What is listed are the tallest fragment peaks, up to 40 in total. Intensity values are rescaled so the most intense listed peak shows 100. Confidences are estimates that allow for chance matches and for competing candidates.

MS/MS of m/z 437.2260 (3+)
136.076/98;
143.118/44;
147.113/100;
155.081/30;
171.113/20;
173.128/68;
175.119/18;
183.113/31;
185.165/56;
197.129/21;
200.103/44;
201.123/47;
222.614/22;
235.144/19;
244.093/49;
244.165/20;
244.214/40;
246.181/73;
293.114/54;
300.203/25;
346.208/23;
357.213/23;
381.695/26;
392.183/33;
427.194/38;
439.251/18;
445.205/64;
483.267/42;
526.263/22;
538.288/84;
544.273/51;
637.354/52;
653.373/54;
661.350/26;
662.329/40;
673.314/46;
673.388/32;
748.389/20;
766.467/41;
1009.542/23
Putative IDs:
1. KDGGSVEVYEVK [99%]
Theoretical neutral mass: 1308.6561 Da
Mass error: +0.0 ppm
Intensity explained: 46%
Organism: Entamoeba histolytica
Matched peaks:
136.076/98 "immonium Y";
143.118/44 "?";
147.113/100 "y1";
155.081/30 "?";
171.113/20 "?";
173.128/68 "?";
175.119/18 "?";
183.113/31 "?";
185.165/56 "?";
197.129/21 "?";
200.103/44 "?";
201.123/47 "?";
222.614/22 "?";
235.144/19 "?";
244.093/49 "?";
244.165/20 "?";
244.214/40 "?";
246.181/73 "y2";
293.114/54 "internal YE";
300.203/25 "?";
346.208/23 "?";
357.213/23 "y3-H2O";
381.695/26 "?";
392.183/33 "internal EVY";
427.194/38 "b5-H2O";
439.251/18 "?";
445.205/64 "b5";
483.267/42 "?";
526.263/22 "b6-H2O";
538.288/84 "y4";
544.273/51 "b6";
637.354/52 "y5";
653.373/54 "?";
661.350/26 "?";
662.329/40 "?";
673.314/46 "b7";
673.388/32 "?";
748.389/20 "y6-H2O";
766.467/41 "?";
1009.542/23 "?"
Likely also present: AGAVDQLAVHAQK/3 at m/z 436.57, with b3 200.103 | y3 346.208 | y4 483.267 | y6 653.373 | y9 1009.542

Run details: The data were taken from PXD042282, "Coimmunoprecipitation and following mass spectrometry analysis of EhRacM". Source organism: Entamoeba histolytica HM-1:IMSS. Sample conditions: strain: HM-1:IMSS; material: trophozoites; genotype: HA-EhRacM overexpression; treatment: DSP crosslinking; medium: BIS medium; extract: anti-HA co-immunoprecipitation eluate. Proteolysis: trypsin. The data come from Orbitrap Fusion Lumos.